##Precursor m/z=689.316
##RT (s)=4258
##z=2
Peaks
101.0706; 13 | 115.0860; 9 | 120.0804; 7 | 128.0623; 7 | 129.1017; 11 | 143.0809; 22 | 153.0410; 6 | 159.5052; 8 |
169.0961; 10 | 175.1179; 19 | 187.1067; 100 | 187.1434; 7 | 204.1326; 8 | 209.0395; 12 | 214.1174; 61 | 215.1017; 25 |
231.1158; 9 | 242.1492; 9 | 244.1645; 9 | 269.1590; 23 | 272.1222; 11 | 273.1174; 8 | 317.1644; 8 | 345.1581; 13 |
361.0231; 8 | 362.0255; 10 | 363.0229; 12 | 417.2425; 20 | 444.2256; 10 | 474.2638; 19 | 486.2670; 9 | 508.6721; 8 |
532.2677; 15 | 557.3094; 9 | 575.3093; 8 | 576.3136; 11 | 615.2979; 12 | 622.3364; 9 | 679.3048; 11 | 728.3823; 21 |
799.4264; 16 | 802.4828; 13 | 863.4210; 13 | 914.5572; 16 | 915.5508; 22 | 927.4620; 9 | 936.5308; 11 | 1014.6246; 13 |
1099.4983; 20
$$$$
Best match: DVGDQALM(ox)DLER
P(correct): 99%
Modifications: oxidation on M8
Elemental formula: C55H92N16O23S
Share of listed intensity explained: 33%
Bond coverage: 7 of 11
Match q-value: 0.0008
From protein: DnaK suppressor protein (Modular protein) (dksA, A0A0K2G9N8)
Location: 99-110
Protein's organism: Nitrospira moscoviensis
Peak assignments: 101.0706: imm. Q, 175.1179: y_1, 187.1067: a_2, 215.1017: b_2, 272.1222: b_3, 417.2425: y_3, 532.2677: y_4, 679.3048: y_5, 799.4264: y_7-CH4SO, 863.4210: y_7

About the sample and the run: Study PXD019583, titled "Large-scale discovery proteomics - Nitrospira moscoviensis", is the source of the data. The sample material stems from Nitrospira moscoviensis. Recorded for this sample: run type: fraction series; strain: M-1; genome: NZ_CP011801.1; material: cells; medium: NOB mineral salts medium with nitrite; setting: membrane bioreactor, steady state; extract: soluble protein fraction, high pH reversed-phase fractionated; fraction: high pH fraction 2. The digesting enzyme was trypsin. Data were collected on Q Exactive.